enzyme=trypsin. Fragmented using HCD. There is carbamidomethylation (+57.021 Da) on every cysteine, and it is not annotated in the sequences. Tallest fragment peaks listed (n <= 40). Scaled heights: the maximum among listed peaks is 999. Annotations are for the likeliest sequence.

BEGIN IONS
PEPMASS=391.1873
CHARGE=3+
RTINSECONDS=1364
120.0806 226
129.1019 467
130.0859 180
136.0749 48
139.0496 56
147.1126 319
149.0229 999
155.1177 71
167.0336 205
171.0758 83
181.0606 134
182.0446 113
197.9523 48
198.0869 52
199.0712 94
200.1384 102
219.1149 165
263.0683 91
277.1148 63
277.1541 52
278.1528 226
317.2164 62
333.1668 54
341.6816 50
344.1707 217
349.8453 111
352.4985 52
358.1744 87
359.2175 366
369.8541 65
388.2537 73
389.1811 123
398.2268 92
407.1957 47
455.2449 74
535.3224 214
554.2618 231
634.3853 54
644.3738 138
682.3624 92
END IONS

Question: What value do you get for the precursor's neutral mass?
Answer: Neutral mass: 1170.540 Da; formula: (m/z − 1.00728) × 3.

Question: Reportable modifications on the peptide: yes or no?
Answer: Yes, the peptide is modified: oxidation on M2.

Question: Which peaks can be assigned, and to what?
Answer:
120.0806 Imm-F
129.1019 y_1-H2O
130.0859 y_1-NH3
147.1126 y_1
199.0712 b_2-CH4SO
263.0683 b_2
278.1528 y_2
333.1668 y_5-NH3^2+
341.6816 y_5^2+
369.8541 precursor-CH4SO^3+
389.1811 y_3-H2O
398.2268 y_6^2+
407.1957 y_3
455.2449 y_7^2+
554.2618 y_4
682.3624 y_5

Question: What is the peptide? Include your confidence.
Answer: DM(ox)NLKFEMK - 99%

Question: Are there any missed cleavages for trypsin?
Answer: 1: after K5.

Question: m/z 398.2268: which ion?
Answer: Ion: y_6^2+. m/z: 398.2268. Corresponds to the last 6 residues (LKFEMK), charge 2+.